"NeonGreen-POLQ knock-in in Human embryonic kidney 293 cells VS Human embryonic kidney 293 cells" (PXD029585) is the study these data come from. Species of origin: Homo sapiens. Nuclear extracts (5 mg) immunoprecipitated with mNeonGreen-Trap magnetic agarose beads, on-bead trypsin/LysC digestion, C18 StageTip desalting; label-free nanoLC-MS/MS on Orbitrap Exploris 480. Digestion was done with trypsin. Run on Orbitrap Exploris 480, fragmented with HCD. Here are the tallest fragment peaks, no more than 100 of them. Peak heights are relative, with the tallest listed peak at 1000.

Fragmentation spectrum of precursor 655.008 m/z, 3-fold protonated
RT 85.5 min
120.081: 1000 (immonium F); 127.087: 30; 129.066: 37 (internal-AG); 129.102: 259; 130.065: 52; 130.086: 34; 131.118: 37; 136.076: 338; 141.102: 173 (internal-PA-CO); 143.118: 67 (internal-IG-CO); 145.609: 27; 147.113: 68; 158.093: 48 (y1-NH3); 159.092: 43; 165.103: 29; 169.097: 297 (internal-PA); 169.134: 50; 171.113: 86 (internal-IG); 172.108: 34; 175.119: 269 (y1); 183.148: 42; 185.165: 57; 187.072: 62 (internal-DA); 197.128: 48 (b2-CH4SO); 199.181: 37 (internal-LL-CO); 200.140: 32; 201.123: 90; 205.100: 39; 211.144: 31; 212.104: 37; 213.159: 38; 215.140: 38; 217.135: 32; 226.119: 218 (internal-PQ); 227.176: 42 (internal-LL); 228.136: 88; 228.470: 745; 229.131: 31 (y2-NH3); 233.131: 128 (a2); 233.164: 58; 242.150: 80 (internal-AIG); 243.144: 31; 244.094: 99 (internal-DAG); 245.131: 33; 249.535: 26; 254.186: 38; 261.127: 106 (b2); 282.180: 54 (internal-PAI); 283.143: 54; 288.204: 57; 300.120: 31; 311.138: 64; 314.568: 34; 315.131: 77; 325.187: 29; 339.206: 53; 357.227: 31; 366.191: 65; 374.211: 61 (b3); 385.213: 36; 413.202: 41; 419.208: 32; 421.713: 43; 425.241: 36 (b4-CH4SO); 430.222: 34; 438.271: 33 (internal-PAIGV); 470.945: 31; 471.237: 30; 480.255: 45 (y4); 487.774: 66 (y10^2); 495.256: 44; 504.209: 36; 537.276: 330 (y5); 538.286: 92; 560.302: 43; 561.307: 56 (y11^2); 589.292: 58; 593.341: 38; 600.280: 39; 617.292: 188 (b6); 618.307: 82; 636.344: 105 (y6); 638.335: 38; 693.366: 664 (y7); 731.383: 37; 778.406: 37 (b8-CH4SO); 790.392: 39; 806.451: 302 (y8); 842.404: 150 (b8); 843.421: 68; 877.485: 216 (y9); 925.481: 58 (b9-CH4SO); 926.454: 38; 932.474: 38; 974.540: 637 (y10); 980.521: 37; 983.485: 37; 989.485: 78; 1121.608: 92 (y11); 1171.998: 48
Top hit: M[Oxidation]LLDAGPQFPAIGVGSFAR (firm, 99%)
Modified residues: oxidation on M1 | Elemental formula: C89H139N23O25S | Explained intensity: 59% | Backbone bonds with an ion: 12 of 18 | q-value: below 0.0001 | Order not fixed by the main ion series: M1-L2, D4-G6, P7-Q8, S16-A18